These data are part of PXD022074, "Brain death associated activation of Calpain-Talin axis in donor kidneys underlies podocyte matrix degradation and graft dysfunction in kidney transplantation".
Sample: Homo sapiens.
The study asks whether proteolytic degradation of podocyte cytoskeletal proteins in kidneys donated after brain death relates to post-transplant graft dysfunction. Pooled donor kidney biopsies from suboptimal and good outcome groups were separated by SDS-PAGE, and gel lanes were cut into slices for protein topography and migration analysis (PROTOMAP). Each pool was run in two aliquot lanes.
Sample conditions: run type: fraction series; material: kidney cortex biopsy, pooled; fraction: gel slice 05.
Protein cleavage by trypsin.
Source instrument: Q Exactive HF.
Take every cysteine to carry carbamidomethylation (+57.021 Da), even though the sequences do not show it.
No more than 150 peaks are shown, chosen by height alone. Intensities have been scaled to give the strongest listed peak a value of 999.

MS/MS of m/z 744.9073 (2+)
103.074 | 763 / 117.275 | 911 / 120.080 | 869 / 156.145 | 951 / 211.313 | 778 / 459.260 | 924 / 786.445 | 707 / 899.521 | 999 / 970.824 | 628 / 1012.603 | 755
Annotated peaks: y9 at 899.521; y5 at 459.260; immonium F at 120.080; y10 at 1012.603; y8 at 786.445
Ranking: {"(ac)-AFSELLDLVGGLGR": "90%"}
Mods: acetylation on the N-terminus
Chemical formula: C67H109N17O21
Theoretical neutral mass: 1487.7984 Da
Bonds covered: 4 of 13
Taxon: Homo sapiens
Measured neutral mass: 1487.800 Da
Stretches of unproven order: A1-E4, D7-V9, G10-R14